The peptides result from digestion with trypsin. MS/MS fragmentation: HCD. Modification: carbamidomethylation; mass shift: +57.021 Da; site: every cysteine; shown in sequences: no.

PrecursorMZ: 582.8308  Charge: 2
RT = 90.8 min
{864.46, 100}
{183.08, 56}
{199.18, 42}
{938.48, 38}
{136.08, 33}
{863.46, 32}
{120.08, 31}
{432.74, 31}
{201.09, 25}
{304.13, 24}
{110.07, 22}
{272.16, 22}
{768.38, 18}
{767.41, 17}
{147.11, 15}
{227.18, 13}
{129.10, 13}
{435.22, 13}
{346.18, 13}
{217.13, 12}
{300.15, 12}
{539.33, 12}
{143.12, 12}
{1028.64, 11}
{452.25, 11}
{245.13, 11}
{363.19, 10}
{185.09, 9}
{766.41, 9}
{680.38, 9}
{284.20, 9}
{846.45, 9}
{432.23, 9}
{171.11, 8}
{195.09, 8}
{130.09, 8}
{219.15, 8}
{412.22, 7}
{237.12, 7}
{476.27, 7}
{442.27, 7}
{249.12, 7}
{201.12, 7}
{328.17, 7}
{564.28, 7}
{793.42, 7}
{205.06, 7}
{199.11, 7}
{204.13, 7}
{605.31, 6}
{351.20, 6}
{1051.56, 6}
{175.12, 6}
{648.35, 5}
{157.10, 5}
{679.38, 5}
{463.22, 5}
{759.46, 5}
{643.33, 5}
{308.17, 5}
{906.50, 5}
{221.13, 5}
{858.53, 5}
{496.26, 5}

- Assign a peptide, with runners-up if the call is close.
  LLGIYEISEK [near certain]

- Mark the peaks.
  y1-H2O 129.10, y1-NH3 130.09, Y immonium 136.08, y1 147.11, a2 199.18, b2 227.18, b3 284.20, y3 363.19, y7-H2O++ 432.23, int. GIYE 463.22, y4 476.27, y5 605.31, y6 768.38, y7-H2O 863.46, y8 938.48, y9 1051.56

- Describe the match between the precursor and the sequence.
  A theoretical m/z of 582.8292 puts the error at +2.8 ppm.

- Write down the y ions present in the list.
  y1, y3, y4, y5, y6, y8 and y9.

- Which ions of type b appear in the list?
  b2 and b3.